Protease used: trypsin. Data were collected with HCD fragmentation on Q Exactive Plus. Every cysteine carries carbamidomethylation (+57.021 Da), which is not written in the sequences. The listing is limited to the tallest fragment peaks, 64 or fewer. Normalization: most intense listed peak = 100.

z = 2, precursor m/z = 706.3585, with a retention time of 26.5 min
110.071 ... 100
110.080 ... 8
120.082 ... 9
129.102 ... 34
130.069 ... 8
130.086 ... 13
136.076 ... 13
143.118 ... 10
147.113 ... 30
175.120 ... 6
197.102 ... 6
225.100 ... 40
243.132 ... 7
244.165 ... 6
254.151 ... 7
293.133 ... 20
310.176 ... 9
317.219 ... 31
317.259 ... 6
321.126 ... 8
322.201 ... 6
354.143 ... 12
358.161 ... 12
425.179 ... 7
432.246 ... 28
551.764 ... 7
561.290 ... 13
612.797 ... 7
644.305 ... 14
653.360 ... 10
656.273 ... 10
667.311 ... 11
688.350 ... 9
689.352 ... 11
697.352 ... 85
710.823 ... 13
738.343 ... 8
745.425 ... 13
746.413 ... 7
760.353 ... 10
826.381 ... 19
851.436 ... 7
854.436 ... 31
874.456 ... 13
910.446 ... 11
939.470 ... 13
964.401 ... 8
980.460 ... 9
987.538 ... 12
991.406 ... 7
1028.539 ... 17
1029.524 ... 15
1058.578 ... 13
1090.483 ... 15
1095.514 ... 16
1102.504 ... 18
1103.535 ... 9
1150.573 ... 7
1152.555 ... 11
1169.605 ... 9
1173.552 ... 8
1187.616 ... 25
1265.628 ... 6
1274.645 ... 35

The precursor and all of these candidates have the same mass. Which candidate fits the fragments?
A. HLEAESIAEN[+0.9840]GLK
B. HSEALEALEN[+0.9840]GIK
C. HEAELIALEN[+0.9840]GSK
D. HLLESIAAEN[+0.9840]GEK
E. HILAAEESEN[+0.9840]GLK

B. The matched b and y ions number 9 for A, 17 for B, 2 for C, 2 for D and 8 for E.

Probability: 99%
Ion assignments:
  110.07 imm H
  697.35 precursor-H2O++
  225.10 b2+
  1274.65 y12+
  129.10 y1-H2O+
  317.22 y3+
  147.11 y1+
  432.25 y4+
  1187.62 y11+
  1095.51 b10+
  874.46 y8+
  1058.58 y10+
  130.09 y1-NH3+
  561.29 y5+
  987.54 y9+
  358.16 int. LEN[+0.9840]
  354.14 b3+
  667.31 b6+
  1169.61 y11-H2O+
  980.46 b9+
  738.34 b7+
  851.44 b8+
  243.13 int. LE
  425.18 b4+
  197.10 a2+